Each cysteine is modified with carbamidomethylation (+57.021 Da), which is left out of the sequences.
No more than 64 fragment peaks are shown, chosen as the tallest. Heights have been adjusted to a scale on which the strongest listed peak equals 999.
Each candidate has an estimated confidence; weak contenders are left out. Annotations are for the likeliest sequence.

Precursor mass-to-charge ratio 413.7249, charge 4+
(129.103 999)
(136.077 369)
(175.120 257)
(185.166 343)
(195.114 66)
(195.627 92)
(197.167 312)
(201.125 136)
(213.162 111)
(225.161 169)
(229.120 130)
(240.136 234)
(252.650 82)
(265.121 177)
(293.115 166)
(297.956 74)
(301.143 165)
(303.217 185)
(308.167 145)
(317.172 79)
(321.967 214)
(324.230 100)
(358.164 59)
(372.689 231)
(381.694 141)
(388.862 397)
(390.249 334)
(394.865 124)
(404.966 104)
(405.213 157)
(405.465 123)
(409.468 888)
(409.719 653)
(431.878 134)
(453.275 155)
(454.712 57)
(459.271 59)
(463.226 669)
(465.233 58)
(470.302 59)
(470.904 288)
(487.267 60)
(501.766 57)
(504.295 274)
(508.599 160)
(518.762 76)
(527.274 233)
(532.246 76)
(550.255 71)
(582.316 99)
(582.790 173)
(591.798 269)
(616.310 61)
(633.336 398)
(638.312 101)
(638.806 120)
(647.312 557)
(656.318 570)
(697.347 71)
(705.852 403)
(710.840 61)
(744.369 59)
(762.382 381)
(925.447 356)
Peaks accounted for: 136.077 [immonium Y], 175.120 [y1], 185.166 [internal-IV-CO], 195.627 [y3²⁺], 201.125 [internal-VE-CO], 213.162 [internal-IV], 225.161 [b2-NH3], 229.120 [internal-VE], 252.650 [y4²⁺], 265.121 [internal-YE-CO], 293.115 [internal-YE], 303.217 [y2], 308.167 [y5-H2O²⁺], 317.172 [y5²⁺], 324.230 [b3-NH3], 358.164 [internal-VEE], 372.689 [y6-H2O²⁺], 381.694 [y6²⁺], 390.249 [y3], 394.865 [y9³⁺], 409.468 [prec-NH3⁴⁺], 409.719 [prec-NH3⁴⁺ 13C], 453.275 [b4-NH3], 454.712 [y7-NH3²⁺], 463.226 [y7²⁺], 470.302 [b4], 470.904 [y11³⁺], 487.267 [y4-NH3], 501.766 [b8-NH3²⁺], 504.295 [y4], 508.599 [y12³⁺], 518.762 [y8-NH3²⁺], 527.274 [y8²⁺], 550.255 [internal-EEKY], 582.316 [b5-NH3], 582.790 [y9-H2O²⁺], 591.798 [y9²⁺], 616.310 [y5-NH3], 633.336 [y5], 647.312 [y10-H2O²⁺], 656.318 [y10²⁺], 705.852 [y11²⁺], 744.369 [y6-H2O], 762.382 [y6], 925.447 [y7]
Peptide call: KIVEEKYEENSKR
ID confidence: 0.99
Modifications: none
Molecular formula: C71H118N20O25
Monoisotopic mass: 1650.8577 Da
Precursor error: +7.7 ppm
Order not shown by the fragments: none

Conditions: Organism of origin: Homo sapiens. Protease for the digest: trypsin. These are HCD spectra.